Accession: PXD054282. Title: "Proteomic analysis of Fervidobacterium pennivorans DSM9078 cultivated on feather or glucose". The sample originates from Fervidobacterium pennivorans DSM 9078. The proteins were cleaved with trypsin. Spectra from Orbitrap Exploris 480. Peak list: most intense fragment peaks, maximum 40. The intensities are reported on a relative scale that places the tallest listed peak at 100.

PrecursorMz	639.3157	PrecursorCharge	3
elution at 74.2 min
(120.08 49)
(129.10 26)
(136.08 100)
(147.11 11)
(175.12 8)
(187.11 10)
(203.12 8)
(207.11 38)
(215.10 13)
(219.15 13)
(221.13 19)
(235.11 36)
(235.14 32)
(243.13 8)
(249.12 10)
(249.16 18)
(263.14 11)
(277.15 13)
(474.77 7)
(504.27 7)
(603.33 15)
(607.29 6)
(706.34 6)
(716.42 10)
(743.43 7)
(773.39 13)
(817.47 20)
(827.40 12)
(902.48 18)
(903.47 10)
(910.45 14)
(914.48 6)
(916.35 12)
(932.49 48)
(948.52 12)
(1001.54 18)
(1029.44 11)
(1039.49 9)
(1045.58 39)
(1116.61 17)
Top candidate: YVLEQMLEHGANLGGER
Confidence: high
Theoretical neutral mass: 1914.9258 Da
Share of listed intensity explained: 28%
Backbone bonds with an ion: 6 of 16
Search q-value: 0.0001
Source protein: Phosphoglucosamine mutase (glmM, H9UDB5)
Species: Fervidobacterium pennivorans
Stretches of unproven order: Y1-V2, L3-E4, Q5-L7, G10-E16
Fragment assignments: y1 175.12; y8 773.39; y9 910.45; y10 1039.49; y13(2+) 706.34; y15(2+) 827.40; b2 263.14; a2 235.14; Y immonium 136.08